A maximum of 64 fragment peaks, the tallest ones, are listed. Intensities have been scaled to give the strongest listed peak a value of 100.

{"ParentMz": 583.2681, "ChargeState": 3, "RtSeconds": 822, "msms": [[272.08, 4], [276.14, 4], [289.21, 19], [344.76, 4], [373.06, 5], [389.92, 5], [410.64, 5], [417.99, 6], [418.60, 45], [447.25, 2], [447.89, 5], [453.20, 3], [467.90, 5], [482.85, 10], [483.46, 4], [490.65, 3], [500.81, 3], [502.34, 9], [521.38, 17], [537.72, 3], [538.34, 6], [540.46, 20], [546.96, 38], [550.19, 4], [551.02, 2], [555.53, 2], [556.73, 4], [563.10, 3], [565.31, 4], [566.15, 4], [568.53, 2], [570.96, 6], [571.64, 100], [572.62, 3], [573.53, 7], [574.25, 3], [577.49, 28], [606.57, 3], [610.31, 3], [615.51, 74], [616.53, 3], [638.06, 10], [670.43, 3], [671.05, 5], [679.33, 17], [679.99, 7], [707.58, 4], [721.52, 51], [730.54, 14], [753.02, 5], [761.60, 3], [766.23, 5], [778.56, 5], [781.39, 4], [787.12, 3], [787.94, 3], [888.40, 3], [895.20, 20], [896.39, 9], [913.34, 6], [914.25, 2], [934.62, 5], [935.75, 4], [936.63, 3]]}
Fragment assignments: 289.21 y2 +NR, 574.25 y4 +RE, 721.52 y5 +F, 418.60 y7 2+ +GG, 482.85 y8 2+ +E, 546.96 y9 2+ +Q, 615.51 y10 2+ +H, 679.33 y11 2+ +Q, 753.02 y12 2+ +F, 521.38 y13 3+ +G, 540.46 y14 3+ +G, 913.34 b8, 730.54 b13 2+, 502.34 y12 3+ or b5-NH3, 577.49 prec-H2O 3+, 914.25 b8 13C
Candidate peptides:
1. EGGFQHQEGGFRENR (very high, 99%)
Mass error: +0.1 ppm
Bonds covered: 11 of 14
Protein: Pseudouridine synthase (Amuc_0242, B2UMD6)
Taxon: Akkermansia muciniphila
Order not shown by the fragments: R12-E13, N14-R15

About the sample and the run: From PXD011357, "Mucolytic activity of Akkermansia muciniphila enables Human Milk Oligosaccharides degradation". Taxonomy: Akkermansia muciniphila ATCC BAA-835. Sample details: strain: Muc T (ATCC BAA-835); material: cells; genotype: wild type; medium: basal medium with 0.5% purified mucin; time: 15 h. The digestion used trypsin. Setup: LTQ Orbitrap, CID. MS2 resolution: low (0.5 m/z tolerance).